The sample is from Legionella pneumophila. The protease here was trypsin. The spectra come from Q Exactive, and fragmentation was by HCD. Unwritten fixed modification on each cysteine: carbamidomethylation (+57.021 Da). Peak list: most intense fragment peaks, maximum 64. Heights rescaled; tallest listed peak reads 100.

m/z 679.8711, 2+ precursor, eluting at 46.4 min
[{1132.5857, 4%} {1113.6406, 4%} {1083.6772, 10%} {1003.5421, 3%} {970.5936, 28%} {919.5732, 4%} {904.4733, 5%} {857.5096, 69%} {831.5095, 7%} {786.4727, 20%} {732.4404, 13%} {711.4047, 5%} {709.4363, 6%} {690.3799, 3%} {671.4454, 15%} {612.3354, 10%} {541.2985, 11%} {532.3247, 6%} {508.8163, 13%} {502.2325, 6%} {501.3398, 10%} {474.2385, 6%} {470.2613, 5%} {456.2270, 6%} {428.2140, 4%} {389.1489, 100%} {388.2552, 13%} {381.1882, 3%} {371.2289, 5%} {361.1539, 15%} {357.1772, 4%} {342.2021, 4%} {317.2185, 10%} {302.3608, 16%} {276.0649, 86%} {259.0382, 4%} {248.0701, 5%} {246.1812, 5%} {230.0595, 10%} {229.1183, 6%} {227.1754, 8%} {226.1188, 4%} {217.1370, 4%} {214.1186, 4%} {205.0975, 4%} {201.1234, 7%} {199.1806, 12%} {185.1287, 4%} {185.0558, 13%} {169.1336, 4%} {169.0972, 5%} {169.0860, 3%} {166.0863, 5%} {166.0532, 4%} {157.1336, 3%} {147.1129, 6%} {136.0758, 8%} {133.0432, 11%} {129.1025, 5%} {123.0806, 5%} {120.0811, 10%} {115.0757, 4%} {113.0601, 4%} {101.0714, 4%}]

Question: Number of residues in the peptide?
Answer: Number of residues: 13.

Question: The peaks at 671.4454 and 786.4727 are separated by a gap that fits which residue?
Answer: The gap amounts to 115.0273; the matching residue is aspartate (D) at residue mass 115.0269.

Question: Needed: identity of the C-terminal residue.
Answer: Residue: lysine (K).

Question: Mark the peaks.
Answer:
y(1): 147.11
y(2): 246.18
y(3): 317.22
y(4): 388.26
y(5): 501.34
y(7): 671.45
y(8): 786.47
y(9): 857.51
y(10): 970.59
y(11): 1083.68
b(2): 276.06
b(3): 389.15
b(4): 502.23
y(1)-H2O: 129.10
y(4)-NH3: 371.23
a(1): 133.04
a(2): 248.07
a(3): 361.15
a(4): 474.24
internal-IA-CO: 157.13
internal-IA: 185.13
internal-LI-CO: 199.18
internal-DL-CO: 201.12
internal-LI: 227.18
internal-DL: 229.12
internal-DLI: 342.20
internal-IADG: 357.18

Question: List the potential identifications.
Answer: CDLIADGILAAVK (confidence 99%)

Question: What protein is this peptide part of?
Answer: Succinate--CoA ligase [ADP-forming] subunit beta (sucC, Q5X7K6), residues 325 to 337.

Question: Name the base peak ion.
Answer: That peak, m/z 389.1489, is b(3): the first 3 residues (CDL), charge 1+.

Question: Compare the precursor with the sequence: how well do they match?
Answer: The calculated m/z equals 679.8710; accordingly, the error equals +0.1 ppm.

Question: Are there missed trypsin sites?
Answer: None were missed.